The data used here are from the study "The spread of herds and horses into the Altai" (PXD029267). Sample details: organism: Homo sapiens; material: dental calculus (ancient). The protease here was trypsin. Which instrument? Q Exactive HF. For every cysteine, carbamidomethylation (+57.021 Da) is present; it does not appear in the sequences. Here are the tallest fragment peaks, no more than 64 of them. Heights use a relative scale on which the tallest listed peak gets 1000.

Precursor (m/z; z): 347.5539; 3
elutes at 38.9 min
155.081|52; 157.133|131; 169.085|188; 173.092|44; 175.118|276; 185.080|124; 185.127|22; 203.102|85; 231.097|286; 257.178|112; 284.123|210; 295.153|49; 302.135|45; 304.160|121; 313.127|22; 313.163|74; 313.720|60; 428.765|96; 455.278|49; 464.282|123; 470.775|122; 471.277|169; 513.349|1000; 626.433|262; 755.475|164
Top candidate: IATELPLKR
ID confidence: 99%
PTMs: none
Calculated mass: 1039.6390 Da
Intensity explained: 78%
Backbone bonds with an ion: 6 of 8
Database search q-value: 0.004
Measured neutral mass: 1039.640 Da
Order taken from the database: P6-K8
Fragment assignments: 513.349 [y4], 231.097 [internal-TE], 175.118 [y1], 626.433 [y5], 284.123 [internal-ATE-H2O], 755.475 [y6], 157.133 [a2], 464.282 [y8²⁺], 257.178 [y4²⁺], 428.765 [y7²⁺], 203.102 [internal-TE-CO], 313.720 [y5²⁺], 155.081 [internal-AT-H2O], 455.278 [y8-H2O²⁺], 302.135 [internal-ATE], 173.092 [internal-AT], 185.127 [b2]